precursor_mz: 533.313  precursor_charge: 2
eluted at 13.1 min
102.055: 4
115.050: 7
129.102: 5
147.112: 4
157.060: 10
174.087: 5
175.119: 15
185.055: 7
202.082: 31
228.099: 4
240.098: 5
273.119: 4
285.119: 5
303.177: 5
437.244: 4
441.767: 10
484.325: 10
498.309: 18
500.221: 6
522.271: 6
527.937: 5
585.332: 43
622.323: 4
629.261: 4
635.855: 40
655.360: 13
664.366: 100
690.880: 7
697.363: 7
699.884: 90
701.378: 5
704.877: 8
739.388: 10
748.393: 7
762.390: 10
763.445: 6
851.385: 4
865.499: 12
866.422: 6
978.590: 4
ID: VRIPAPEQR [fairly high, 90%]
Mods: none; Explained intensity: 8%; Bond coverage: 3 of 8; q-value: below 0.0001; Source protein: Oligopeptide/dipeptide ABC transporter, ATPase subunit (Amuc_1852, B2UN55); Residues whose order the peaks leave open: V1-I3, P4-E7
Interpreted peaks:
175.12,y1
303.18,y2
697.36,y6
763.45,b7
437.24,b8-18^2+
102.06,imm(E)

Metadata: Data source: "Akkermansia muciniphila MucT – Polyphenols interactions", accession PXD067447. organism=Akkermansia muciniphila ATCC BAA-835. Recorded for this sample: strain: MucT (ATCC BAA-835); material: cells; medium: basal medium; treatment: vehicle control; time: 12 h. Enzyme: trypsin. MS instrument: Orbitrap Exploris 480 | fragmentation: HCD.